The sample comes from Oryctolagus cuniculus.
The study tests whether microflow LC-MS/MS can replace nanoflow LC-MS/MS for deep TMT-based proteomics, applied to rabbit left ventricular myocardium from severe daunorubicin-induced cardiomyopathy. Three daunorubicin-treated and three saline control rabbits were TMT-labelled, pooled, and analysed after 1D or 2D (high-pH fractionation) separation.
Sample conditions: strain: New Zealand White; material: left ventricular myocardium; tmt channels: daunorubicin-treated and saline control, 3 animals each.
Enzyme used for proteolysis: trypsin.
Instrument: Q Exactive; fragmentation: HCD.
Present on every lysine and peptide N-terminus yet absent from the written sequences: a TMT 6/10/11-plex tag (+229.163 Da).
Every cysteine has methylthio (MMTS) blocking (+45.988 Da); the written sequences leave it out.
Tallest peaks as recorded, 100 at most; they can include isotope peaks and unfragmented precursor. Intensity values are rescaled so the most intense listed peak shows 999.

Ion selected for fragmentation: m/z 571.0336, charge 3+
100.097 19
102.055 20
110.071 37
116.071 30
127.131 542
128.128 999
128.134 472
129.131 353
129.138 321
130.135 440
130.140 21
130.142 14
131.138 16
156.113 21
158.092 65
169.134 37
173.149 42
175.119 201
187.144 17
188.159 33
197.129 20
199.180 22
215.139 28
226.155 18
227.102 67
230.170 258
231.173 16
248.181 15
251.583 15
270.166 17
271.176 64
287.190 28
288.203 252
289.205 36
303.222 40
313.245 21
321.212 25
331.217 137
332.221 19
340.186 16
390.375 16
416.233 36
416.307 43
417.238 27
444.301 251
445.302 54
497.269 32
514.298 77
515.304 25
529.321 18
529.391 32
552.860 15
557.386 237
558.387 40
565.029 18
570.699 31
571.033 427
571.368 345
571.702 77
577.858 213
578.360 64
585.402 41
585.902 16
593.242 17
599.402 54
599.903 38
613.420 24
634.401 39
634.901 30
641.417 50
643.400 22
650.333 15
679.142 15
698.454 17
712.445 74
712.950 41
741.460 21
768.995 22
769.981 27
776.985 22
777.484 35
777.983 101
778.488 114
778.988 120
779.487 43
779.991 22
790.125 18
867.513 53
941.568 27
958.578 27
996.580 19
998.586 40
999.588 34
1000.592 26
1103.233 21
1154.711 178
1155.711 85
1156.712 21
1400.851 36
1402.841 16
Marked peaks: y1+ +R = 175.119; y2+ +I = 288.203; y4+ +PE = 514.298; y8+ = 1154.711; y8++ = 577.858; y9++ +L = 634.401; b1+ +T = 331.217; b2+ +L = 444.301; b3+ +L = 557.386; b7++ = 599.402; b9++ +PE = 712.445; b10++ +I = 768.995; y1-NH3+ = 158.092; y2-NH3+ = 271.176; y4-NH3+ = 497.269; y6-NH3+ = 941.568; a1+ = 303.222; a2+ = 416.307; a3+ = 529.391; precursor-H2O+++ = 565.029; precursor+++ = 571.033; PV-CO internal = 169.134; PV internal = 197.129; PE internal = 227.102; PEI internal = 340.186; PVSK internal = 641.417; PVSKPE internal = 867.513; Imm-E = 102.055; intact tag = 230.170; tag reporter = 127.131; tag reporter = 128.128; tag reporter = 128.134; tag reporter = 129.131; tag reporter = 129.138; tag reporter = 130.135; tag reporter = 130.140; tag reporter = 130.142; tag reporter = 131.138; intact tag iso1 = 231.173; y2+ iso1 = 289.205; b1+ iso1 = 332.221; b2+ iso1 = 445.302; y4+ iso1 = 515.304; b3+ iso1 = 558.387; precursor+++ iso1 = 571.368; precursor+++ iso2 = 571.702; y8++ iso1 = 578.360; b7++ iso1 = 599.903; y9++ iso1 = 634.901; b9++ iso1 = 712.950; y8+ iso1 = 1155.711; y8+ iso2 = 1156.712
Peptide call: TLLPVSKPEIR
How sure: firm, 99%
Not ruled out: none in contention
PTMs: only the fixed ones | Molecular formula: C73[13C]8H141N17[15N]2O20 | Theoretical neutral mass: 1710.0809 Da | Precursor error: -1.1 ppm | Cleavages seen: 6 of 10 | Taxon: Oryctolagus cuniculus